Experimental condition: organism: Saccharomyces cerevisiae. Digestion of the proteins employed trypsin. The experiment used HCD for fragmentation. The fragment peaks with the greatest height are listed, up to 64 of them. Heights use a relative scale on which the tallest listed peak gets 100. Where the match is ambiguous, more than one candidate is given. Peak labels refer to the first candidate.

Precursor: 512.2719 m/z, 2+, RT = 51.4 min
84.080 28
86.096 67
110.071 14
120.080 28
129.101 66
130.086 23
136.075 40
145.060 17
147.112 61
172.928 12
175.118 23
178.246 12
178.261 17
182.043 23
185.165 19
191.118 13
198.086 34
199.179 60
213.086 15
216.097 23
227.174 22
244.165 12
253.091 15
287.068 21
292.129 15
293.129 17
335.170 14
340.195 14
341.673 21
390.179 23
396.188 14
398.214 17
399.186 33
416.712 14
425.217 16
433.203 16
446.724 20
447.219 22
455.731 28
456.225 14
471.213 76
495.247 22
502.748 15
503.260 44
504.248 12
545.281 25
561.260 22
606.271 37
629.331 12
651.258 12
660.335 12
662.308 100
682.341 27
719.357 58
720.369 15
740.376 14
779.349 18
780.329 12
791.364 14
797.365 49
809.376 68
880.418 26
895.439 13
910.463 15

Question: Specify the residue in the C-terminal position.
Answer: Lysine, K.

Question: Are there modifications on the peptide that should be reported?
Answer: The answer is no.

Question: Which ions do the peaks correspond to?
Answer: 147.11 y1 +K, 398.21 y3 +NH, 545.28 y4 +F, 682.34 y5 +H, 341.67 y5^2, 797.37 y6 +D, 399.19 y6^2, 455.73 y7^2 +L, 227.17 b2 +LL, 740.38 b6, 129.10 y1-18, 130.09 y1-17, 779.35 y6-18, 780.33 y6-17, 390.18 y6-18^2, 446.72 y7-18^2, 447.22 y7-17^2, 199.18 a2, 503.26 prec-18^2, 84.08 K-17 immonium, 86.10 L/I immonium, 110.07 H immonium, 120.08 F immonium

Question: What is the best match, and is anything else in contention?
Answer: LLDHFNHK
Confidence in the match: secure
Not ruled out: none in contention
Further peaks fit a co-eluting peptide: GSAFTQEER, charge 2, m/z 512.74; its peaks: 145.06 b2, 175.12 y1, 216.10 b3, 433.20 y3, 561.26 y4, 662.31 y5, 809.38 y6, 880.42 y7